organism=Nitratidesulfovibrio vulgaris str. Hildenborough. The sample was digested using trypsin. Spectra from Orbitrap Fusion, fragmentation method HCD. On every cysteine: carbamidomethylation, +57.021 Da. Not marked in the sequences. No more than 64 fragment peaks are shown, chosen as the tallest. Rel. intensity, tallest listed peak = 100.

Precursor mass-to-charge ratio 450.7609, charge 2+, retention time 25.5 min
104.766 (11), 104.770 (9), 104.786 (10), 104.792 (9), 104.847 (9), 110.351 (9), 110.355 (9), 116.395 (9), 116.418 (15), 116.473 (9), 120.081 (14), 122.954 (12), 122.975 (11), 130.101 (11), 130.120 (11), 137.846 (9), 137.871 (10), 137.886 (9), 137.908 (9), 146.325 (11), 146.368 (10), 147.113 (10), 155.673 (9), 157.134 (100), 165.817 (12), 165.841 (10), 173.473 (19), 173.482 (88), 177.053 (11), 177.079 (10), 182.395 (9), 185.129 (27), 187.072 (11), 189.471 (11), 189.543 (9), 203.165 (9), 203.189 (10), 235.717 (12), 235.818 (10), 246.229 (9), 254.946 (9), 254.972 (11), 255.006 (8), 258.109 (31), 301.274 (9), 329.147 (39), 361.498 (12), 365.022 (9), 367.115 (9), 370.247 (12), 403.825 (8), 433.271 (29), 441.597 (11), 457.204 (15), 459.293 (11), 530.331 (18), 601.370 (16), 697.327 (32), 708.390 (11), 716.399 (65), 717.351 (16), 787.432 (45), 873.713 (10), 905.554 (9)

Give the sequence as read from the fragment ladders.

The neutral mass is 899.507 Da for the 2+ precursor at m/z 450.7609.

y-ion series, C-terminus onward, starting at 19.018 (water plus a proton):
y1 147.113: +128.095 = K
y 459.293: +312.180 = a stretch that the mass alone does not identify
y 530.331: +71.038 = A
y 601.370: +71.039 = A
y 716.399: +115.029 = D
y 787.432: +71.033 = A
Step from the final y ion to the whole peptide (MH+): 113.08 = L/I

The steps fix LADAA[312.180]K, where a mass stands for residues that they leave open. I and L are not distinguished.

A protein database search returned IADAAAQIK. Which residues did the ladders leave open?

312.180 = AQI (calculated 312.180)
Peptide mass: 899.508 Da (calculated).

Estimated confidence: 99%
Ion assignments:
- 147.113: y1 +K
- 459.293: y4 +AQI
- 530.331: y5 +A
- 601.370: y6 +A
- 716.399: y7 +D
- 787.432: y8 +A
- 185.129: b2 +IA
- 370.247: y3-H2O
- 157.134: a2
- 258.109: internal ADA
- 329.147: internal ADAA